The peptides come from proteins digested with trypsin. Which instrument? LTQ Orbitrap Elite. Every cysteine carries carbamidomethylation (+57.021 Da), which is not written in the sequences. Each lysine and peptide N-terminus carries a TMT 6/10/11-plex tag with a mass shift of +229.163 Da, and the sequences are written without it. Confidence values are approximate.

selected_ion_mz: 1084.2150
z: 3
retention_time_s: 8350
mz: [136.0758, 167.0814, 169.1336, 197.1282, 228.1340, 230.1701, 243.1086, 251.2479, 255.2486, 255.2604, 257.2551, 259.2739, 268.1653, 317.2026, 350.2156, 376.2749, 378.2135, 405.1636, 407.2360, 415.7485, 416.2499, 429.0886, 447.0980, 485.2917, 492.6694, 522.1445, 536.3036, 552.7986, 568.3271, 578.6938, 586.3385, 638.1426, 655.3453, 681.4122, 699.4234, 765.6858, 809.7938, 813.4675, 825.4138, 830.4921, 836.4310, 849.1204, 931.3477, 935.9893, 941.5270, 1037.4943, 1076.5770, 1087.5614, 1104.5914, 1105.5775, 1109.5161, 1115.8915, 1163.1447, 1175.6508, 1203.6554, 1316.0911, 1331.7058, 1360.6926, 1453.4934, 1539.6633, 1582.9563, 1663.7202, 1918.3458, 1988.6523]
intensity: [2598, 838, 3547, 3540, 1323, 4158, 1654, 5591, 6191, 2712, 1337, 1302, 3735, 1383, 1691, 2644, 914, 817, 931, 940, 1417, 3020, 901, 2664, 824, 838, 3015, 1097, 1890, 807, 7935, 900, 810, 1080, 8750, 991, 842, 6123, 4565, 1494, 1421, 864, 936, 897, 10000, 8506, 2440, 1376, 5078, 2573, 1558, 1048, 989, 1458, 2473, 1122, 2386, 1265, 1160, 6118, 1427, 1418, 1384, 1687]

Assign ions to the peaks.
[(376.2749, "y1"), (536.3036, "y2"), (825.4138, "y5"), (1037.4943, "y7"), (1539.6633, "y12"), (317.2026, "b1"), (485.2917, "b3"), (586.3385, "b4"), (699.4234, "b5"), (813.4675, "b6"), (941.5270, "b7"), (1104.5914, "b8"), (1203.6554, "b9"), (1331.7058, "b10"), (568.3271, "b4-H2O"), (681.4122, "b5-H2O"), (1087.5614, "b8-NH3"), (169.1336, "PV-CO internal"), (197.1282, "PV internal"), (228.1340, "LN internal"), (243.1086, "NQ internal"), (268.1653, "PVA internal"), (136.0758, "Imm-Y"), (230.1701, "tag ion")]

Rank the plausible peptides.
SPATLNQYVQPVALPSSCAPDGTMCK
Confidence in the match: confident, 99%
Also possible: none

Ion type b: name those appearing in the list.
b1, b3, b4, b5, b6, b7, b8, b9 and b10.

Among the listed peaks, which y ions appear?
y1, y2, y5, y7 and y12.

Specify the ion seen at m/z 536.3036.
The annotation at m/z 536.3036 is y2, which stands for the last 2 residues (CK), charge 1+.

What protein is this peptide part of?
trypsin (A0A3Q2D2T2), residues 112 to 137.